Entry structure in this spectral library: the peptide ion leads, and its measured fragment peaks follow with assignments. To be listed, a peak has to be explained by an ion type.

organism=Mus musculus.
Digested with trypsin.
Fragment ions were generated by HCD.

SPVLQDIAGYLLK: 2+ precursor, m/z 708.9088
129.10 55 y1-H2O
130.09 29 y1-NH3
136.08 63 Y immonium
147.11 65 y1
157.10 49 a2
185.09 70 b2
260.20 24 y2
284.16 100 b3
397.24 27 b4
664.40 24 y6
892.50 42 y8
1020.56 54 y9
1133.65 53 y10
Match probability: 99%

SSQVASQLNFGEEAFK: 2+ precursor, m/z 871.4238
120.08 12 F immonium
129.10 10 y1-H2O
147.11 12 y1
157.06 15 b2-H2O
175.07 8 b2
198.09 9 int. SQ-H2O
200.14 16 int. QV-CO
216.10 24 int. SQ
228.14 15 int. QV
285.12 41 b3-H2O
294.18 18 y2
303.13 76 b3
315.17 8 int. SQV
365.22 17 y3
402.20 46 b4
455.23 13 b5-H2O
473.23 23 b5
494.26 26 y4
560.27 8 b6
623.31 11 y5
680.33 44 y6
827.39 36 y7
941.44 63 y8
1054.52 54 y9
1165.55 15 y10-NH3
1182.58 19 y10
1252.59 9 y11-NH3
1269.61 87 y11
1323.64 13 y12-NH3
1340.65 100 y12
1439.72 24 y13
Match probability: 99%

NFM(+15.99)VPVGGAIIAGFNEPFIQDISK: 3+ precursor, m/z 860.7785
197.13 14 int. VP
201.12 15 int. IS
234.15 23 y2
242.15 15 int. IQ
244.09 16 int. NE
261.16 14 int. FI
262.12 22 b2
409.15 52 b3
462.26 17 y4
474.26 17 y8^2
495.29 35 int. PVGGAI
508.22 30 b4
590.32 26 y5
601.29 15 int. PFIQD
703.40 20 y6
889.43 67 b9
947.52 100 y8
1002.50 56 b10
1190.60 32 y10
1394.68 36 y12
1465.71 35 y13
Match probability: 99%

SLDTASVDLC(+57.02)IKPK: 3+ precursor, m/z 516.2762
129.10 27 y1-H2O
130.09 14 y1-NH3
147.11 21 y1
173.13 100 a2
201.12 26 b2
244.17 18 y2
372.26 10 y3
645.38 12 y5
873.49 20 y7
1059.59 12 y9
Match probability: 99%

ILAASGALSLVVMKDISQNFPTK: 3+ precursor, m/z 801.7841
173.13 19 int. LS-CO
199.18 100 a2
201.12 27 int. LS
227.17 73 b2
298.21 37 b3
314.21 18 int. LSL
345.21 48 y3
492.28 13 y4
821.41 21 y7
853.96 14 y15^2
934.49 15 y8
974.53 30 y18^2
1018.04 28 y19^2
1049.51 27 y9
1053.57 27 y20^2
1069.59 14 b21-H2O^2
1089.08 60 y21^2
1177.62 27 y10
1308.66 30 y11
1407.72 42 y12
1506.80 23 y13
1706.93 12 y15
Match probability: 99%

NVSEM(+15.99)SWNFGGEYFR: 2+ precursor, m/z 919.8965
136.08 100 Y immonium
159.09 15 W immonium
175.12 45 y1
186.12 52 a2
214.12 35 b2
283.14 80 b3-H2O
311.14 30 int. YF
728.34 38 y6
875.40 39 y7
989.44 45 y8
1175.53 29 y9
1262.56 40 y10
1409.62 18 y11
Match probability: 99%